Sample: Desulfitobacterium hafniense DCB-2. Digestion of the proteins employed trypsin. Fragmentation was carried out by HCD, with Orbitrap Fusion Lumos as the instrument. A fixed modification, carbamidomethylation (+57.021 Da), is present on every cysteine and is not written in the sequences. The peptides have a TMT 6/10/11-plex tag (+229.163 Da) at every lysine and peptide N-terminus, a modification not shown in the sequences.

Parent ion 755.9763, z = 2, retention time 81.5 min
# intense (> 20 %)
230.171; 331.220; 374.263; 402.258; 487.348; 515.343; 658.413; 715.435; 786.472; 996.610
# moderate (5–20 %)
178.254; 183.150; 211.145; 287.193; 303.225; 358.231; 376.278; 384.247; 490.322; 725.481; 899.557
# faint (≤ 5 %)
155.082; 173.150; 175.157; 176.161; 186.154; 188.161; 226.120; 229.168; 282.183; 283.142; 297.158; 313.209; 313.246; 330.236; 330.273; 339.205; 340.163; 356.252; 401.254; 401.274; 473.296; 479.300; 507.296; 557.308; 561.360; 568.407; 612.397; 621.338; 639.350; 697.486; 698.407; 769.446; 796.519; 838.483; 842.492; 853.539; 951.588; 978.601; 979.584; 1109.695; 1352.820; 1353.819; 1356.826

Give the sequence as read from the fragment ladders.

The 2+ precursor at m/z 755.9763 corresponds to a neutral mass of 1509.938 Da.

Starting from water plus a proton (19.018), the y series reads from the C-terminus:
y1 376.278: +357.260 = K(+229.16)
y2 490.322: +114.044 = N
y3 561.360: +71.038 = A
y4 658.413: +97.053 = P
y5 715.435: +57.022 = G
y6 786.472: +71.037 = A
y7 899.557: +113.085 = L/I
y8 996.610: +97.053 = P
y9 1109.695: +113.085 = L/I
Beyond the last y ion, up to the whole peptide (MH+): 401.25 = possibly A + T, after taking off the terminal +229.16

b-ion ladder, read starting at the N-terminus, from a single proton (1.007):
b1 331.220: +330.213 = T with the terminal +229.16
b2 402.258: +71.038 = A
b3 515.343: +113.085 = L/I
b4 612.397: +97.054 = P
b5 725.481: +113.084 = L/I
b6 796.519: +71.038 = A
b7 853.539: +57.020 = G

Sequence matched: TAIPLAGPANK (theoretical mass 1509.928 Da). The masses do not tell L from I, so that choice is not read from the ladders.

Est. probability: 99%
What each peak is: y_1 +K (376.278), y_2 +N (490.322), y_3 +A (561.360), y_4 +P (658.413), y_5 +G (715.435), y_6 +A (786.472), y_7 +L (899.557), y_8 +P (996.610), y_9 +I (1109.695), b_1 +T (331.220), b_2 +A (402.258), b_3 +I (515.343), b_4 +P (612.397), b_5 +L (725.481), b_6 +A (796.519), b_7 +G (853.539), y_2-NH3 (473.296), y_5-NH3 (698.407), y_6-NH3 (769.446), y_8-NH3 (979.584), b_2-H2O (384.247), a_1 (303.225), a_2 (374.263), a_3 (487.348), a_5 (697.486), GP internal (155.082), IP-CO internal (183.150), IP internal (211.145), AGP internal (226.120), AIP internal (282.183), PAN internal (283.142), AGPA internal (297.158), PLAG internal (339.205), GPAN internal (340.163), PLAGPA internal (507.296), cleaved tag (230.171)